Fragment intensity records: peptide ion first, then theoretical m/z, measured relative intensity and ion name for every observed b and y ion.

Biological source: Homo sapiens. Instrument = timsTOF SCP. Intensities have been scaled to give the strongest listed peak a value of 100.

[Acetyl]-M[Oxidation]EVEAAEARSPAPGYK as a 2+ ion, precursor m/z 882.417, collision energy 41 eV
310.176/24 y2
319.096/47 b2
367.198/34 y3
418.164/44 b3
464.250/35 y4
535.287/52 y5
547.207/100 b4
618.244/45 b5
632.340/30 y6
689.281/27 b6
1075.553/22 y10
1146.590/23 y11

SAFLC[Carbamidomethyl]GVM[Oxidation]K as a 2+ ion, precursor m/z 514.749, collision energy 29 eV
306.145/100 b3
419.229/16 b4
450.238/68 y4
610.269/62 y5
723.353/56 y6
735.349/56 b7
870.421/84 y7

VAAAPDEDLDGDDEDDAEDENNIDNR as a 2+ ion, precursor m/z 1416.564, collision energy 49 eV
242.150/100 b3
769.336/19 b8
882.420/71 b9
1419.562/17 y12
1548.604/37 y13

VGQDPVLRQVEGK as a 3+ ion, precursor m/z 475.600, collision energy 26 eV
204.134/15 y2
285.156/14 b3
333.177/19 y3
400.183/15 b4
432.245/14 y4
464.782/14 y8 2+
497.235/15 b5
513.309/52 y9 2+
560.304/11 y5
570.822/23 y10 2+
596.304/9 b6
634.852/28 y11 2+
663.362/100 y12 2+
716.405/5 y6
829.489/19 y7
865.489/7 b8
928.557/11 y8
993.548/7 b9
1025.610/8 y9
1140.637/3 y10

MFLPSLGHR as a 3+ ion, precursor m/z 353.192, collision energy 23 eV
279.116/88 b2
312.178/67 y2
369.199/100 y3
482.283/48 y4
569.315/41 y5
666.368/28 y6

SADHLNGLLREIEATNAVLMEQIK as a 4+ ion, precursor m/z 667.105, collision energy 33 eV
324.673/95 y5 2+
517.298/62 y4
524.246/59 b5
648.339/30 y5
724.878/52 b13 2+
760.397/100 b14 2+
761.423/37 y6
860.491/59 y7
867.942/47 b16 2+

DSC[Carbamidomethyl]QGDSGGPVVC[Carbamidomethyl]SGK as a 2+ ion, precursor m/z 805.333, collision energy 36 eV
291.166/25 y3
363.097/21 b3
451.197/100 y4
491.155/60 b4
548.177/13 b5
550.265/35 y5
649.334/15 y6
663.204/27 b6
746.387/32 y7
750.236/12 b7
803.408/22 y8
807.257/26 b8
860.429/35 y9
864.279/25 b9
947.461/9 y10
961.332/10 b10
1060.400/10 b11
1062.488/14 y11
1119.510/25 y12
1159.468/14 b12
1247.568/8 y13
1319.499/7 b13